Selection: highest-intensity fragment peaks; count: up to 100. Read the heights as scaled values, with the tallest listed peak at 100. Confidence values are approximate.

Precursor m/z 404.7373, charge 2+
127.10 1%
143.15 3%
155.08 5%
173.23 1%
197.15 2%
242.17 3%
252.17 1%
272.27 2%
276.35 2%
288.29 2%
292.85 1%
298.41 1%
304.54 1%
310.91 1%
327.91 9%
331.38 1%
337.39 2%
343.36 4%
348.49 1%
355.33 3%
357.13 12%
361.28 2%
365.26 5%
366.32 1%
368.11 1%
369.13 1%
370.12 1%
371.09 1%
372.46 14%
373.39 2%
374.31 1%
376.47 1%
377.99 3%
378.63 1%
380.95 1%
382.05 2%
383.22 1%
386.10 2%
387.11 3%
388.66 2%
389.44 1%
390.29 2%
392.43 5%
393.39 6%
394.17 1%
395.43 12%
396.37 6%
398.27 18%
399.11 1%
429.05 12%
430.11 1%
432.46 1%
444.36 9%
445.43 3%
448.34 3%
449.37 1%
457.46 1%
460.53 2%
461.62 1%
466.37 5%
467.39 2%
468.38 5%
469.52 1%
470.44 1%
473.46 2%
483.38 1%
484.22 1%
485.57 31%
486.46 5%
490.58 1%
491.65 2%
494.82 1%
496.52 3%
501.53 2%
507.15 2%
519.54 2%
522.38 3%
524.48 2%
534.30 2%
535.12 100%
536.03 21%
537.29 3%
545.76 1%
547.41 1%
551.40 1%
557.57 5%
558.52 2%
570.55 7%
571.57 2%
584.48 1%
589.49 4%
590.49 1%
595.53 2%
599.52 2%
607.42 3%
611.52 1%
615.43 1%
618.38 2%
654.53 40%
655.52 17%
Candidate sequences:
- GPPITAPR - 99%
PTMs: none
Calculated mass: 807.4603 Da
Error: -0.3 ppm
Explained intensity: 24%
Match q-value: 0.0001
Stretches of unproven order: G1-P2, P7-R8
Explained peaks:
155.08,b2
272.27,y2
327.91,y6²⁺
343.36,y3
365.26,b4
366.32,b4 13C
444.36,y4
445.43,y4 13C
448.34,b5-H2O
466.37,b5
467.39,b5 13C
537.29,b6
557.57,y5
558.52,y5 13C
654.53,y6
655.52,y6 13C

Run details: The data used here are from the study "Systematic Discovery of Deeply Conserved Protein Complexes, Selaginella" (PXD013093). Sampled organism(s): Selaginella moellendorffii. Conditions of this sample: run type: fraction series; material: green tissue; extract: native protein extract, size exclusion chromatography; fraction: SEC fraction 20. Proteins were proteolysed with trypsin. The peptides were measured on Orbitrap Fusion Lumos. Fragment m/z values are accurate only to about 0.5.